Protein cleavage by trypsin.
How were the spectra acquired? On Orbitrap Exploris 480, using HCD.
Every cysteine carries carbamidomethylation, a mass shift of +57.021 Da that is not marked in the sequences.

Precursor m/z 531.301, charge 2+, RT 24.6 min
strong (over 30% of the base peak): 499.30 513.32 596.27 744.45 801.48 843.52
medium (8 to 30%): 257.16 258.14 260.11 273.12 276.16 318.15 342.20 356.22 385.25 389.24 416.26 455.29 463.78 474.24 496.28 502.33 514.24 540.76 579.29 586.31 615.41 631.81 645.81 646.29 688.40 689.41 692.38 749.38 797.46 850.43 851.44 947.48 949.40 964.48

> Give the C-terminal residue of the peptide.
That is lysine (K).

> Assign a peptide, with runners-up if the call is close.
AM[Oxidation]VELLIEK
Probability correct: 99%
Alternative assignments: none found

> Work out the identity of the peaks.
276.16: y2 +EK | 389.24: y3 +I | 502.33: y4 +L | 615.41: y5 +L | 744.45: y6 +E | 843.52: y7 +V | 318.15: b3 +AM[Oxidation]V | 258.14: y2-H2O | 499.30: precursor-CH4SO(2+) | 342.20: internal VEL | 356.22: internal ELL | 455.29: internal VELL
Probable second peptide in the scan: HVVENLTGNLPALGR (3+), giving 416.26: y4 | 513.32: y5 | 579.29: b5 | 692.38: b6 | 797.46: y8 | 964.48: b9